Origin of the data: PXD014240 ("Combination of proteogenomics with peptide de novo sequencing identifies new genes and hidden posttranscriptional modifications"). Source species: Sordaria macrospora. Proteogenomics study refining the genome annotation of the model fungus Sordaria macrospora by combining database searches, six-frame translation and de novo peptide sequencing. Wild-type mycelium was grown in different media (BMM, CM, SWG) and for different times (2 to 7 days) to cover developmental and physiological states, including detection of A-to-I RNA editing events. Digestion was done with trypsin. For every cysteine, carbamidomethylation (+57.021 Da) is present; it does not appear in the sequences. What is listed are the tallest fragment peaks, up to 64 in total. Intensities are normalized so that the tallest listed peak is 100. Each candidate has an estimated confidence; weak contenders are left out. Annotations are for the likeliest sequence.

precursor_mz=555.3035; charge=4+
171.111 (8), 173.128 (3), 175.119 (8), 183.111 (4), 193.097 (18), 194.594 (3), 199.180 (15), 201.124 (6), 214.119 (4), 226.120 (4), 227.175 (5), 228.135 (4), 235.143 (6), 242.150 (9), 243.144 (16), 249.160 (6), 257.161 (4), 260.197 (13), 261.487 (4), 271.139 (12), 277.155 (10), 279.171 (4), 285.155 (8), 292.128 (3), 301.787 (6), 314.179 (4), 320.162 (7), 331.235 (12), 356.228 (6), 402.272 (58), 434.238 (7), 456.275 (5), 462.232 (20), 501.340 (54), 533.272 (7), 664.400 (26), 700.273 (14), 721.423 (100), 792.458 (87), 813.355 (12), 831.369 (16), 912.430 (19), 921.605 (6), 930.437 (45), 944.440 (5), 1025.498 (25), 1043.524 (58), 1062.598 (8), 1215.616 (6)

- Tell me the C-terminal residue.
  Lysine, K.

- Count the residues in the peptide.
  Length: 22 residues.

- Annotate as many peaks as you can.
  {"IG internal": 171.111, "II-CO internal": 199.180, "GGV internal": 214.119, "II internal": 227.175, "IGG internal": 228.135, "VAA internal": 242.150, "y2": 260.197, "GGGV internal": 271.139, "IGGG internal": 285.155, "AGY internal": 292.128, "GYV internal": 320.162, "y3": 331.235, "y4": 402.272, "y5": 501.340, "y6": 664.400, "b6-H2O": 700.273, "y7": 721.423, "y8": 792.458, "b7-H2O": 813.355, "b7": 831.369, "b8-H2O": 912.430, "b8": 930.437, "b9-H2O": 1025.498, "b9": 1043.524, "y12": 1062.598}

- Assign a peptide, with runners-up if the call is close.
  ESEEKDLVIIGGGVAGYVAAIK
Match confidence: 0.99
Other candidates: nothing close

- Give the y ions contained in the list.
  y2, y3, y4, y5, y6, y7, y8 and y12.

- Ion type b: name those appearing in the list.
  b7, b8 and b9.

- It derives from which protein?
  Dihydrolipoyl dehydrogenase (SMACR_08297, A0A8S8ZJB7), residues 36 to 57.

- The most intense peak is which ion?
  m/z 721.423 is assigned as y7, that is, the last 7 residues (GYVAAIK), charge 1+.